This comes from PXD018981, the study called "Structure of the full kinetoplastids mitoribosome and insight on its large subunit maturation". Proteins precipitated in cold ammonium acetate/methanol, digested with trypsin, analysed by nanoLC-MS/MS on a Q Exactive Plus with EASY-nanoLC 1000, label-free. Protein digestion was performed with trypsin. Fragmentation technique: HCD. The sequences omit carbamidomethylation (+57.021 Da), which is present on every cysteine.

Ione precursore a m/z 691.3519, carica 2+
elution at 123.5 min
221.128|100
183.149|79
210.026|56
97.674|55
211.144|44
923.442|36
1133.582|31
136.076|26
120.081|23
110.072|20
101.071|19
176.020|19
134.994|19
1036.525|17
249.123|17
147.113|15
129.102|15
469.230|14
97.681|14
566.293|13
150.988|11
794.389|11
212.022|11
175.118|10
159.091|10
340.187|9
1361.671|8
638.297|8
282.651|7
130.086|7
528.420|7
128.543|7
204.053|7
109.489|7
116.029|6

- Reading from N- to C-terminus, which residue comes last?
  Lysine, i.e. K.

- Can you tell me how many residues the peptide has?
  Residues: 12.

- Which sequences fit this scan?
  TFPLEEVANAYK
ID confidence: 99%

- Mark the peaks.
  147.113: y1, 566.293: y5, 794.389: y7, 923.442: y8, 1036.525: y9, 1133.582: y10, 249.123: b2, 129.102: y1-18, 130.086: y1-17, 221.128: a2, 340.187: int(PLE), 469.230: int(PLEE), 120.081: imm(F), 136.076: imm(Y)

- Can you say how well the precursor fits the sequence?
  Taking 691.3535 as the calculated m/z, the error equals -2.4 ppm.

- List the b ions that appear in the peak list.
  b2.